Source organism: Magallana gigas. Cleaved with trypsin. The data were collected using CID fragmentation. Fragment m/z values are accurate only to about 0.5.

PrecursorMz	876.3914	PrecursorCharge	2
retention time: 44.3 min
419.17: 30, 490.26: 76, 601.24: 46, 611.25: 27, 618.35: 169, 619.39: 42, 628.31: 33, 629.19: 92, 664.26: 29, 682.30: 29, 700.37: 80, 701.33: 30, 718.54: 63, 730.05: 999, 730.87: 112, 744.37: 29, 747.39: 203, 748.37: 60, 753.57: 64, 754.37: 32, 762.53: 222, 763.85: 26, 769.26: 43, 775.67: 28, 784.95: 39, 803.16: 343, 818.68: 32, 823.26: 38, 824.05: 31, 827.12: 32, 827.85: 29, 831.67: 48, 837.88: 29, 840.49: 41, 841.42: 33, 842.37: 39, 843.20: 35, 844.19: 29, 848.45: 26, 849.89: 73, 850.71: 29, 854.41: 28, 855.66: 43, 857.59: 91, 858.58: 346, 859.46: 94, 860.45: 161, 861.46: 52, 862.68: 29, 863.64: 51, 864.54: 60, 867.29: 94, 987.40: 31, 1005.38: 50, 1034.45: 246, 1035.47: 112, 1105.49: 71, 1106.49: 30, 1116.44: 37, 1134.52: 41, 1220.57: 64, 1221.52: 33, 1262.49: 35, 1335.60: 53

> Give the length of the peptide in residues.
15 residues long.

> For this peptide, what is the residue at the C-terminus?
K (lysine).

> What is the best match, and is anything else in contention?
EVSTDDAC(+71.04)LEQNQTK
Conf.: 90%

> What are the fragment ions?
y4 (490.26); y5 +Q (618.35); y6 +E (747.39); y7 +L (860.45); y8 +C(+71.04) (1034.45); y9 +A (1105.49); y10 +D (1220.57); y11 +D (1335.60); y13²⁺ +ST (762.53); b9 (1005.38); b10 +E (1134.52); b11 +Q (1262.49); y7-H2O (842.37); y14-H2O²⁺ (803.16); b6-H2O (629.19); b7-H2O (700.37); b9-H2O (987.40); b10-H2O (1116.44); parent-H2O²⁺ (867.29); b7-H2O isotope (701.33); y6 isotope (748.37); y7 isotope (861.46); y8 isotope (1035.47); y10 isotope (1221.52)

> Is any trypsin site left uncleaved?
None present.

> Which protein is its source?
Importin N-terminal domain-containing protein (A0A8W8MCU3), residues 132 to 146 (other genes whose proteins hold it: 3).

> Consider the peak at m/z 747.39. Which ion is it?
Peak at m/z 747.39, assigned y6: the last 6 residues (EQNQTK), charge 1+.